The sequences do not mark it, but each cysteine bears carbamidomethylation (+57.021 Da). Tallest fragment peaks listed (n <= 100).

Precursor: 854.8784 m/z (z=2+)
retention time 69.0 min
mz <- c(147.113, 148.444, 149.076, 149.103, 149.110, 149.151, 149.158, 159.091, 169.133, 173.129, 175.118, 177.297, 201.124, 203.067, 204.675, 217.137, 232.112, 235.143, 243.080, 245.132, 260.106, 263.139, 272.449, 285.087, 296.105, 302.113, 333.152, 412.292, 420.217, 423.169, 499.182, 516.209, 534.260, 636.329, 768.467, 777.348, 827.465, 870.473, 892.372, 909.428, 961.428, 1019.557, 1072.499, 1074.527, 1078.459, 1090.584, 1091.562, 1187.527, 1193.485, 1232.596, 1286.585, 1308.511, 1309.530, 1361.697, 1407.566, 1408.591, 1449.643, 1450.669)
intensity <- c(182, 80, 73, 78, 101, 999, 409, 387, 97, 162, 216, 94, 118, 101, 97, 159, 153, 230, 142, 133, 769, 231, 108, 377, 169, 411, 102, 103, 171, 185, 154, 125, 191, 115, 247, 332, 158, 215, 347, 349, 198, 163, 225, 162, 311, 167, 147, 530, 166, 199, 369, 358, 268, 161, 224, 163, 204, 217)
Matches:
1) VCYVDYGFSENVEK: 0.90
Molecular formula: C76H109N17O26S
Theoretical neutral mass: 1707.7450 Da
Precursor mass error: -1.6 ppm
Explained intensity: 23%
Bonds covered: 6 of 13
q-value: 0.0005
Protein: Tudor domain-containing protein 7 (TDRD7, Q8NHU6)
Protein positions: 544-557
Taxon: Homo sapiens
Neutral mass: 1707.742 Da
Labelled peaks: y1 = 147.113, a2 = 232.112, b2 = 260.106, b3 = 423.169, y8 = 909.428, y9 = 1072.499, y10 = 1187.527, y11 = 1286.585, y12 = 1449.643
Apparently also in the isolation window: WDVDDWDNENSSAR (2+), giving y1 = 175.118, b2 = 302.113, y4 = 420.217, b4 = 516.209, y5 = 534.260, y7 = 777.348, y8 = 892.372, y9 = 1078.459, y10 = 1193.485, y11 = 1308.511, y12 = 1407.566

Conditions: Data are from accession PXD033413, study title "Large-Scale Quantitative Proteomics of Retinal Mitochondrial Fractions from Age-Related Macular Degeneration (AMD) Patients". This sample is of Homo sapiens origin. Recorded for this sample: material: retinal pigment epithelium, organelle-enriched fraction; clinical group: early AMD (Minnesota Grading System stage 2). Proteolytic enzyme: trypsin. The instrument was Orbitrap Fusion Lumos.